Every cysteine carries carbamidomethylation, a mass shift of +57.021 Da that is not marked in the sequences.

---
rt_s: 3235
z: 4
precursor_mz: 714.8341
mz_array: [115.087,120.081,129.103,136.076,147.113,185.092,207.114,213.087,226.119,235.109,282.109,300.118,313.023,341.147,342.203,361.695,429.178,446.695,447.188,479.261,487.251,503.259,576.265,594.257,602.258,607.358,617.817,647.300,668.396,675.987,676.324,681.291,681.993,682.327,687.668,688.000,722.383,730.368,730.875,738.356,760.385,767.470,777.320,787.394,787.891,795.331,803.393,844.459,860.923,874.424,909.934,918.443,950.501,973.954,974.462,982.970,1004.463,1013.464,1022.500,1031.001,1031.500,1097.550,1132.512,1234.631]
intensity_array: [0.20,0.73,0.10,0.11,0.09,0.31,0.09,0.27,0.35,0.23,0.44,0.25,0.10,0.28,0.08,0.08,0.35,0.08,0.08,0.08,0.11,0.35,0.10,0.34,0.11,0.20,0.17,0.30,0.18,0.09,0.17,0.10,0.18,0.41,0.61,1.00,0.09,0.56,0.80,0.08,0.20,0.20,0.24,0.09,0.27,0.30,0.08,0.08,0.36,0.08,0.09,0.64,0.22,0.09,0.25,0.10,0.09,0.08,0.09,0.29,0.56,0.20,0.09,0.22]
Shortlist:
* DPSFFSNPQDFNPQHFLDDKGQFK via the M+1 peak - high, 90%
Theoretical neutral mass: 2854.2987 Da | Explained intensity: 77% | Bonds covered: 17 of 23 | Organism: Homo sapiens | Precursor neutral mass: 2855.307 Da (M+1 peak) | Order not fixed by the main ion series: D1-P2, P8-Q9, P13-Q14, L17-D18, G21-F23
What each peak is: 688.00 [y17+++ M+1]; 730.88 [y12++ M+1]; 120.08 [imm(F)]; 918.44 [y15++]; 687.67 [y17+++]; 1031.50 [y17++ M+1]; 730.37 [y12++]; 282.11 [b3-H2O]; 860.92 [y14++]; 226.12 [internal-PQ]; 429.18 [b4-H2O]; 594.26 [b5]; 185.09 [a2]; 795.33 [b7]; 1031.00 [y17++]; 341.15 [internal-PQD]; 787.89 [y13++ M+1]; 213.09 [b2]; 300.12 [b3]; 974.46 [y16-NH3++ M+1]; 777.32 [b7-H2O]; 235.11 [internal-SF]; 950.50 [y8]; 1234.63 [y10]; 1097.55 [y9]; 607.36 [y5]; 617.82 [y10++]; 487.25 [y12+++]; 602.26 [internal-PQDFN]; 129.10 [y1-H2O]; 681.29 [b6]; 207.11 [internal-SF-CO]; 722.38 [y6]; 147.11 [y1]; 909.93 [y15-NH3++]; 973.95 [y16-NH3++]; 787.39 [y13++]; 738.36 [internal-PQHFLD]; 361.70 [y6++]; 479.26 [y4]; 447.19 [b4]

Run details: The sample was prepared from Homo sapiens. Digestion of the proteins employed trypsin. Note that fragmentation was by HCD.